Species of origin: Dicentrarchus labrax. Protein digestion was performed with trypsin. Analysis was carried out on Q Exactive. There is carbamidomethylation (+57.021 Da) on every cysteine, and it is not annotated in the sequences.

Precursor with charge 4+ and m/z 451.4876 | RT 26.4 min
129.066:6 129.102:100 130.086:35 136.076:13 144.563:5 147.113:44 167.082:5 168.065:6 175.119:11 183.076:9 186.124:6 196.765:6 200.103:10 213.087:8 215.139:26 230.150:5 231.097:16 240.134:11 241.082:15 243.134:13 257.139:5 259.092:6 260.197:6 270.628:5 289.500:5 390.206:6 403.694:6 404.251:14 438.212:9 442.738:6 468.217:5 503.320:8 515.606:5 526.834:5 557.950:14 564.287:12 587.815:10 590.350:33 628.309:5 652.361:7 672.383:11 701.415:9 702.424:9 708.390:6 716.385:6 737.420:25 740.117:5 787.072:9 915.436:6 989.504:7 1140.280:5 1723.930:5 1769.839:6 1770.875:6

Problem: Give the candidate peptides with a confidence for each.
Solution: IEEEKGKDHFSVSGLK
Estimated confidence: very strong, 99%

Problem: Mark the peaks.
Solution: {"147.113": "y1", "260.197": "y2", "404.251": "y4", "503.320": "y5", "590.350": "y6", "737.420": "y7", "989.504": "y9", "587.815": "y11 2+", "716.385": "y13 2+", "243.134": "b2", "129.102": "y1-H2O", "130.086": "y1-NH3", "215.139": "a2", "438.212": "GKDH internal"}